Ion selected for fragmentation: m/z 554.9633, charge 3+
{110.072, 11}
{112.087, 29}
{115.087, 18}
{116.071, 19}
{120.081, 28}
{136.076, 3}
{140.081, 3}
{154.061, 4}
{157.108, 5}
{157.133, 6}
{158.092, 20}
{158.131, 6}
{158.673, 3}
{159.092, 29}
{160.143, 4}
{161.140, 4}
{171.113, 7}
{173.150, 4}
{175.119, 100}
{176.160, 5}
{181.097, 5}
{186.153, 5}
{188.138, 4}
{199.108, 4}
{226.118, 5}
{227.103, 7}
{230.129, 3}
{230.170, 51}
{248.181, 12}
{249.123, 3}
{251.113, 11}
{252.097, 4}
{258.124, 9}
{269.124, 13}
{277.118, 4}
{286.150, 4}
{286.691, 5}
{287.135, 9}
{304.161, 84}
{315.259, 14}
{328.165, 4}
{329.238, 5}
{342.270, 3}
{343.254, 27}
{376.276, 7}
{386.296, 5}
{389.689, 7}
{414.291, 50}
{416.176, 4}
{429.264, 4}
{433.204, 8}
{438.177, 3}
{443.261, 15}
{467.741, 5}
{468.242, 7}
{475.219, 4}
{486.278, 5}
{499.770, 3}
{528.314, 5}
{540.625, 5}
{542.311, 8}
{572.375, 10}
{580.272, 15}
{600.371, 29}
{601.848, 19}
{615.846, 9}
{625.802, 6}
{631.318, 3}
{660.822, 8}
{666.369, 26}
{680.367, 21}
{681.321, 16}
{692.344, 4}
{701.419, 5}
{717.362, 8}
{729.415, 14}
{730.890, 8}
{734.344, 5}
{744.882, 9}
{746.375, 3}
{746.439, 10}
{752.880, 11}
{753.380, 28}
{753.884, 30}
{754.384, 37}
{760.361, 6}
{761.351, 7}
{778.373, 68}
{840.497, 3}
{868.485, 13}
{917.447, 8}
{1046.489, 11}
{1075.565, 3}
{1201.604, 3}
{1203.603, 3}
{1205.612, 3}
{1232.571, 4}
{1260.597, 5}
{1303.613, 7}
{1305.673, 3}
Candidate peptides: {"[TMT6plex]-LAWERPTFEER": 0.99}
Calculated monoisotopic mass: 1661.8728 Da
Error: -2.9 ppm
Intensity explained: 65%
Bonds covered: 10 of 10
Species: Equus caballus
Residues whose order the peaks leave open: none
Fragment assignments: imm. R-NH3 at 112.087, imm. F at 120.081, y1-H2O at 157.108, y1-NH3 at 158.092, imm. W at 159.092, internal-PT-CO at 171.113, y1 at 175.119, internal-PT-H2O at 181.097, internal-PT at 199.108, internal-AW-CO at 230.129, whole tag at 230.170, internal-TF at 249.123, internal-AW at 258.124, internal-FE at 277.118, y2-H2O at 286.150, y2-NH3 at 287.135, y2 at 304.161, a1 at 315.259, b1 at 343.254, a2 at 386.296, y6^2 at 389.689, b2 at 414.291, y3-NH3 at 416.176, y3 at 433.204, b5^2 at 443.261, y7^2 at 467.741, internal-PTFE at 475.219, b7^2 at 542.311, a3 at 572.375, y4 at 580.272, b3 at 600.371, b8^2 at 615.846, y10^2 at 660.822, b9^2 at 680.367, y5 at 681.321, a4 at 701.419, b4 at 729.415, b10^2 at 744.882, y6-H2O at 760.361, y6-NH3 at 761.351, y6 at 778.373, b5-NH3 at 868.485, y7-NH3 at 917.447, y8-NH3 at 1046.489, y9-NH3 at 1232.571, y10-NH3 at 1303.613

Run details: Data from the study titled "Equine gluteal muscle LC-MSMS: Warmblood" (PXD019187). The sample was sourced from Equus caballus. Recorded for this sample: strain: Warmblood; material: gluteus medius muscle; mixed groups: myofibrillar myopathy and control horses in one TMT10 set; extract: RIPA buffer protein extract, tryptic peptides. Digest: trypsin. Measurements were performed with Q Exactive HF as the instrument.